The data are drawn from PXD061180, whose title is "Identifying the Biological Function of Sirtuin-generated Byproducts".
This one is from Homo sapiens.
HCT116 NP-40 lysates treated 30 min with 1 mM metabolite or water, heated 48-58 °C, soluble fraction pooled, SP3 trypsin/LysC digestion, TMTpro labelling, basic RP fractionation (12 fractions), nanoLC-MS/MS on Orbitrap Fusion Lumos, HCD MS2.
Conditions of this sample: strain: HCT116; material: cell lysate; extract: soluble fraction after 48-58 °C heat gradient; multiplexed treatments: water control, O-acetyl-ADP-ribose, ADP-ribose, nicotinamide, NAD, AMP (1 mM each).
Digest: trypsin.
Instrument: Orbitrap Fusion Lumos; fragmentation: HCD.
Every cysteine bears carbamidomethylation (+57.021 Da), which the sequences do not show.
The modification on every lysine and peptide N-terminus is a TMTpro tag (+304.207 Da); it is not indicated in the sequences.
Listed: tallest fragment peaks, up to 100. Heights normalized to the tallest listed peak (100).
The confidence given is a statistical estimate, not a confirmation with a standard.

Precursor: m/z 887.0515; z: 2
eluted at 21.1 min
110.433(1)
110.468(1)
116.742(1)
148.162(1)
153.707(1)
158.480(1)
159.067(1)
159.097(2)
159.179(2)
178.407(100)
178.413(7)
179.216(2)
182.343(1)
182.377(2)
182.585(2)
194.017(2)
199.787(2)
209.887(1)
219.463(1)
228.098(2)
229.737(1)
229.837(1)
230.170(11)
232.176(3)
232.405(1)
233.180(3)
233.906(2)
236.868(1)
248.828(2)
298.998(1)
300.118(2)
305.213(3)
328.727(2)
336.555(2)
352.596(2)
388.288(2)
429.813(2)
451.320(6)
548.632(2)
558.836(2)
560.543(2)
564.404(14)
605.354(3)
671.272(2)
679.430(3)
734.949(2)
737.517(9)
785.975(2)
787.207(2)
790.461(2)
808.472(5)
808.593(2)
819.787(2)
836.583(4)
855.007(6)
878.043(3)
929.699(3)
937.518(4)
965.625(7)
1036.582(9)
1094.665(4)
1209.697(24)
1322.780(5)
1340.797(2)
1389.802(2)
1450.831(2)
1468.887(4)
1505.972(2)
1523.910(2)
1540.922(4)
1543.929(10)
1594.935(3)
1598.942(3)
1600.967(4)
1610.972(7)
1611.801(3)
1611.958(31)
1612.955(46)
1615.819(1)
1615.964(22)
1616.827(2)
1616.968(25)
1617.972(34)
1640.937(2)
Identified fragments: 305.21 = intact tag, 451.32 = y1, 564.40 = y2, 605.35 = b5²⁺, 679.43 = y3, 737.52 = b1, 790.46 = y4-H2O, 808.47 = y4, 808.59 = a2, 836.58 = b2, 878.04 = p-H2O²⁺, 937.52 = y5, 965.63 = b3, 1036.58 = y6, 1094.67 = b4, 1209.70 = b5, 1322.78 = b6
Peptide: KVEEDLK [very strong, 99%]
PTMs: only the fixed ones
Precursor mass error: +1.1 ppm
Explained intensity: 21%
Bonds covered: 6 of 6
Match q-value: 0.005
Precursor neutral mass: 1772.088 Da
Termini: one end was not made by the enzyme
Order not shown by the fragments: none